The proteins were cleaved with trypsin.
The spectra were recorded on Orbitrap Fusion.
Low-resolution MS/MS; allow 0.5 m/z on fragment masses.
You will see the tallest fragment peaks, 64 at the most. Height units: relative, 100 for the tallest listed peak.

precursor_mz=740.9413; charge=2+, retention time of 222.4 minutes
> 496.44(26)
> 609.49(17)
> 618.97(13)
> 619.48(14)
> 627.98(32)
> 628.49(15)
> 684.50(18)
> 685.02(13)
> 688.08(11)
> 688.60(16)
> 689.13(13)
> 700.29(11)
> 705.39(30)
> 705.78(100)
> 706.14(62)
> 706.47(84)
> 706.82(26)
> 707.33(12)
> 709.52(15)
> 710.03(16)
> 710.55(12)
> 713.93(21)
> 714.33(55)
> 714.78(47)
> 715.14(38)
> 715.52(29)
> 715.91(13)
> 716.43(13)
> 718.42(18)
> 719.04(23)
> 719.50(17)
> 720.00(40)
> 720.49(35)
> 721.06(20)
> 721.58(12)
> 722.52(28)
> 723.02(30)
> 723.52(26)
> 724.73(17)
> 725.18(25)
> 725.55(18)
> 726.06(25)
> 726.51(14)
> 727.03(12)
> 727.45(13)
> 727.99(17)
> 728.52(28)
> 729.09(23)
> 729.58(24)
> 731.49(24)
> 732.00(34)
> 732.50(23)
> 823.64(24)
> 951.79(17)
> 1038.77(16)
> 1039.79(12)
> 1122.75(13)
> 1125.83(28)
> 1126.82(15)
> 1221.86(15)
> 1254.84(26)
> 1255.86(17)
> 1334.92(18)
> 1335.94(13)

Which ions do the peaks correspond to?
496.44 = y4+, 609.49 = y5+ +L, 722.52 = y6+ +L, 823.64 = y7+ +T, 951.79 = y8+ +Q, 1038.77 = y9+ +S, 1125.83 = y10+ +S, 1254.84 = y11+ +E, 627.98 = y11++, 684.50 = y12++ +L, 1122.75 = b10+, 1221.86 = b11+ +V, 1334.92 = b12+ +L, 732.00 = precursor-H2O++, 1039.79 = y9+ 13C, 1126.82 = y10+ 13C, 1255.86 = y11+ 13C, 1335.94 = b12+ 13C

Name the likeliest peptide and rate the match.
ILESSQTLLHVLK
P(correct): 99%
Other contenders: -

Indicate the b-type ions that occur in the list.
b10, b11 and b12.

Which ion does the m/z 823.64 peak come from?
Ion: y7+. m/z: 823.64. Corresponds to the last 7 residues (TLLHVLK), charge 1+.